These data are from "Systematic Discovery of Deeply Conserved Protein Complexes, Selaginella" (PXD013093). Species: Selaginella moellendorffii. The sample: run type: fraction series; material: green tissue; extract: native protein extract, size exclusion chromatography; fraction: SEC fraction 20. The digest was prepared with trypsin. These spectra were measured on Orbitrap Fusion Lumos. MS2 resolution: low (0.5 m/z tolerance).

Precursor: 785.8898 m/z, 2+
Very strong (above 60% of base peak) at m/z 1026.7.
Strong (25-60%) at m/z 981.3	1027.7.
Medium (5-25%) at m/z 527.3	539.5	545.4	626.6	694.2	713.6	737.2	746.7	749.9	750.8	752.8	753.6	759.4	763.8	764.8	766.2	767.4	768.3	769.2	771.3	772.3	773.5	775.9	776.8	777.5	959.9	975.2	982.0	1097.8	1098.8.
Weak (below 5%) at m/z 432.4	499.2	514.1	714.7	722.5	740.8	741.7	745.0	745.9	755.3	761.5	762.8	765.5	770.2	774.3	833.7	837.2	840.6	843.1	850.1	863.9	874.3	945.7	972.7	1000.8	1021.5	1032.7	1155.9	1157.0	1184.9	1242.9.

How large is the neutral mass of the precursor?
Taking the proton mass 1.00728 off the m/z and then multiplying by 2 gives 1569.765 Da.

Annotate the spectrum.
mz,ion
539.5,y5
626.6,y6
713.6,y7
1026.7,y10
1097.8,y11
750.8,y15++
545.4,b6
945.7,b10
1032.7,b11
527.3,b6-H2O
840.6,b9-H2O
776.8,parent-H2O++
714.7,y7 isotope
1027.7,y10 isotope
1098.8,y11 isotope

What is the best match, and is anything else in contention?
AIDSSAPSESSPIGPR
Conf.: very high, 99%

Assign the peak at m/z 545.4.
m/z 545.4, ion b6, the first 6 residues (AIDSSA), charge 1+.

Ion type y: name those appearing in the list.
y5, y6, y7, y10, y11 and y15.

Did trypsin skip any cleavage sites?
No site was missed.